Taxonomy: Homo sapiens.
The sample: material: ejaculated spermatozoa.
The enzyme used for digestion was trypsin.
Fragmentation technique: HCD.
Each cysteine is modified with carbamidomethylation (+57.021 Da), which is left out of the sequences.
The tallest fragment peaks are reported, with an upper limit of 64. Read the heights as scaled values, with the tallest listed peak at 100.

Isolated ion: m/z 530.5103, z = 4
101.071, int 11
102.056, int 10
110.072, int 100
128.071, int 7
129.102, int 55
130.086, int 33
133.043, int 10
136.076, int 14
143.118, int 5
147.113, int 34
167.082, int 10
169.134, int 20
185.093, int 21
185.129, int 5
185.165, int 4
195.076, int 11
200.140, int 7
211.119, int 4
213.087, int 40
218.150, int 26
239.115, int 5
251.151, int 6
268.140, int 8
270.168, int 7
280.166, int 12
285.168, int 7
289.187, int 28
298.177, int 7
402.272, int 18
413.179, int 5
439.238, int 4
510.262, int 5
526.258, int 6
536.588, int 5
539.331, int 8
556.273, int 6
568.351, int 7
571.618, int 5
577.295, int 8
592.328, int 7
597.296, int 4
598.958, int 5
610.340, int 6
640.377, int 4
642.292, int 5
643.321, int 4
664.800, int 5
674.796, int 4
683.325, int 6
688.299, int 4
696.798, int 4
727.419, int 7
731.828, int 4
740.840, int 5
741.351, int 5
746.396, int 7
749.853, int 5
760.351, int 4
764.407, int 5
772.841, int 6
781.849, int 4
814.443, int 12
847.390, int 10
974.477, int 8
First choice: [+42.0106]-EGIQRPGPMHCSSTHIAAK, probability 99%
Chemical formula: C88H143N29O28S2
Mass error: +1.0 ppm
Share of listed intensity explained: 59%
Species: Homo sapiens
Observed mass: 2118.012 Da
Order not shown by the fragments: E1-M9
Fragment ions: immonium Q = 101.071, immonium E = 102.056, immonium H = 110.072, y1-H2O = 129.102, y1-NH3 = 130.086, immonium C(cam) = 133.043, y1 = 147.113, int. IA = 185.129, y2-H2O = 200.140, int. TH-CO = 211.119, y2 = 218.150, int. TH = 239.115, int. HI = 251.151, y5++ = 270.168, int. QR = 285.168, y3 = 289.187, y4 = 402.272, int. SSTH = 413.179, precursor-NH3++++ = 526.258, y5 = 539.331, y10++ = 556.273, y6 = 640.377, b12-NH3++ = 688.299, y7 = 727.419, b14-H2O++ = 781.849, y8 = 814.443, y9 = 974.477